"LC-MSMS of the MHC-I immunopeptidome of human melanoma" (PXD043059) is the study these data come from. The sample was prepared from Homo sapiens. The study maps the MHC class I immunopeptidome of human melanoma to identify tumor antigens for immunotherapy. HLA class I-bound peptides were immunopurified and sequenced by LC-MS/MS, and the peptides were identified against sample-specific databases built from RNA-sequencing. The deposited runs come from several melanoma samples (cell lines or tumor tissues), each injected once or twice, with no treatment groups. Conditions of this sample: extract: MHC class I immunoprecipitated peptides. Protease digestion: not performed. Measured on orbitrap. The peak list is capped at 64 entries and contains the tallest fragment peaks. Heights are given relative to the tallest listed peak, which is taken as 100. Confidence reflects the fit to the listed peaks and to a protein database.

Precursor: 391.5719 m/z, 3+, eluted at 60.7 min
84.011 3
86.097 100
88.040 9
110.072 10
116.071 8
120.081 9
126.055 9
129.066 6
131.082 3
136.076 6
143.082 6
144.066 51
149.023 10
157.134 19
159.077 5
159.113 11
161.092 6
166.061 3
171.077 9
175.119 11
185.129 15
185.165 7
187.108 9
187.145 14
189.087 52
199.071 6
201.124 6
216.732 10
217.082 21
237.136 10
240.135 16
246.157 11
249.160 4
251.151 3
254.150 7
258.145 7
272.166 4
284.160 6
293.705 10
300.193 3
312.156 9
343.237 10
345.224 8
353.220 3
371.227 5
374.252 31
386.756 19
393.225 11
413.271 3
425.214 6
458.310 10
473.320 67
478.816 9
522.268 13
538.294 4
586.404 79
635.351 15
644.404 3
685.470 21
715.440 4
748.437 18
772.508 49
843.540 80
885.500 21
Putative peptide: DTIASVLVARK 99%
Formula: C51H93N15O16; Precursor error: +1.2 ppm; Bond coverage: 7 of 10; Taxon: Homo sapiens; Order taken from the database: D1-T2, A9-K11
Peak annotations:
  86.097 immonium L/I
  88.040 a1
  131.082 internal AS-28
  157.134 internal IA-28
  159.077 internal AS
  159.113 internal SV-28
  185.129 internal IA
  187.108 internal SV
  189.087 a2
  199.071 b2-18
  217.082 b2
  240.135 internal ASV-18
  258.145 internal ASV
  293.705 y5^2
  300.193 internal SVL
  312.156 b3-18
  343.237 y6^2
  371.227 internal IASV
  374.252 y3
  386.756 y7^2
  413.271 y8-18^2
  473.320 y4
  478.816 y9^2
  586.404 y5
  685.470 y6
  772.508 y7
  843.540 y8
Probable co-eluting peptide: STVHLIEFAR, 3+, precursor 391.55. Ions: y1 175.119, y2 246.157, y3 393.225, b4 425.214, y4 522.268, y5 635.351, y6 748.437, y7 885.500